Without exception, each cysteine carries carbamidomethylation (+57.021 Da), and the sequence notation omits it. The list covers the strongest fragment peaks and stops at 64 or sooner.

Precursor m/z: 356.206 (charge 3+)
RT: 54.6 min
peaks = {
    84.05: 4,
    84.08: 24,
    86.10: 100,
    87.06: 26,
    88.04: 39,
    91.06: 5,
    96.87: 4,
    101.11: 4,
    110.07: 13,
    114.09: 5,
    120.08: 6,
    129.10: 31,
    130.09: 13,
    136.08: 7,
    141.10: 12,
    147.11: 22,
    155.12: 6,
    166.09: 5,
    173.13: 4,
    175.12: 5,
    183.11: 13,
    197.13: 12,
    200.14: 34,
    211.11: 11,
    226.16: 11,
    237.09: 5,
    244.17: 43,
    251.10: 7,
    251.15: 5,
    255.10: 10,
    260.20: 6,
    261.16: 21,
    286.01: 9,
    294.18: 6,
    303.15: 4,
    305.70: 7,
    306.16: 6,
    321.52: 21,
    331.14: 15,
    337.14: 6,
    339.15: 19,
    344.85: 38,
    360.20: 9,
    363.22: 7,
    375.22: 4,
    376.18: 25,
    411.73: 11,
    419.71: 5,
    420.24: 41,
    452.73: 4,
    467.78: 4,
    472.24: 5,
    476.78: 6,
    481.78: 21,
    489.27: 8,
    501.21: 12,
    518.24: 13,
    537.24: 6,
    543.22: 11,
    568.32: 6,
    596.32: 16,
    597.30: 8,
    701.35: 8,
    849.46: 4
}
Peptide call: NINDRPIPK (99%)
PTMs: none
Molecular formula: C46H79N15O14
Explained intensity: 50%
Cleavages seen: 6 of 8
Organism: Saccharomyces cerevisiae
Order taken from the database: R5-I7
Fragment annotation: 86.10 immonium L/I, 244.17 y2, 420.24 y7++, 88.04 immonium D, 200.14 a2, 129.10 y1-H2O, 87.06 a1, 84.08 immonium K-NH3, 147.11 y1, 130.09 y1-NH3, 411.73 y7-NH3++, 211.11 b2-NH3, 226.16 y2-H2O, 305.70 y5++, 363.22 y6++, 476.78 y8++, 467.78 y8-H2O++, 101.11 immonium K

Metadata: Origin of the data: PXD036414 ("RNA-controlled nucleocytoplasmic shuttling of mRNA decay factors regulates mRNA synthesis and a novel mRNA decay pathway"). The biological material was derived from Saccharomyces cerevisiae. FLAG-tagged Xrn1 interactome affinity purified from yeast, separated by SDS-PAGE, in-gel trypsin digestion, LC-MS/MS on Q Exactive. The sample: treatment: anti-FLAG pull-down (bait Xrn1-FLAG); extract: SDS-PAGE in-gel tryptic digest. Digested with trypsin. MS2 spectra: HCD, acquired on Q Exactive.